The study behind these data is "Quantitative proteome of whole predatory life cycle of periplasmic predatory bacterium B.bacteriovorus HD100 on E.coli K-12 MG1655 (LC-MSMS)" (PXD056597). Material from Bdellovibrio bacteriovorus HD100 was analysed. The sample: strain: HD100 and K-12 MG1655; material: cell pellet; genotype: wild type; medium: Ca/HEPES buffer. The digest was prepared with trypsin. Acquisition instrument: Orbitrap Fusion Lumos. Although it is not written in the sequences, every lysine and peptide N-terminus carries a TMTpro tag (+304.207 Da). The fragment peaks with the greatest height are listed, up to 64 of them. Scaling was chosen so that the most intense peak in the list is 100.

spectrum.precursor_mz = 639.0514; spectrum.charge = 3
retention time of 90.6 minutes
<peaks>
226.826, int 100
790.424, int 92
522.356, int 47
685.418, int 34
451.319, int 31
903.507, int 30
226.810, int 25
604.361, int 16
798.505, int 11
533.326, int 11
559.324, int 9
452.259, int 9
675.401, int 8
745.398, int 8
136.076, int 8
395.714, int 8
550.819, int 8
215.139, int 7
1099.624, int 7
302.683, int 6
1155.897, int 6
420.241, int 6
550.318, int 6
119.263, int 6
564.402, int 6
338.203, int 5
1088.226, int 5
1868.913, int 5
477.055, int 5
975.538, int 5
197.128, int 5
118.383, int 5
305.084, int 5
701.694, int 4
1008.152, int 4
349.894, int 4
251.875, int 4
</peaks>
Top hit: DIAADLLTLYAK (0.99)
Precursor error: +0.0 ppm | Intensity explained: 56% | Bond coverage: 10 of 11 | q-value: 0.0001 | From protein: Transcription-repair-coupling factor (mfd, Q6MGN1) | Location: 597-608 | Protein's organism: Bdellovibrio bacteriovorus | Neutral mass: 1914.132 Da | Residues whose order the peaks leave open: L7-T8
Identified fragments:
<peaks>
226.826, int 100 none
790.424, int 92 b5
522.356, int 47 y2
685.418, int 34 y3
451.319, int 31 y1
903.507, int 30 b6
226.810, int 25 none
604.361, int 16 b3
798.505, int 11 y4
533.326, int 11 b2
559.324, int 9 none
452.259, int 9 none
675.401, int 8 b4
745.398, int 8 none
136.076, int 8 imm. Y
395.714, int 8 none
550.819, int 8 none
215.139, int 7 internal LT
1099.624, int 7 b8-H2O
302.683, int 6 none
1155.897, int 6 none
420.241, int 6 b1
550.318, int 6 none
119.263, int 6 none
564.402, int 6 none
338.203, int 5 none
1088.226, int 5 none
1868.913, int 5 none
477.055, int 5 none
975.538, int 5 none
197.128, int 5 internal LT-H2O
118.383, int 5 none
305.084, int 5 none
701.694, int 4 none
1008.152, int 4 none
349.894, int 4 none
251.875, int 4 none
</peaks>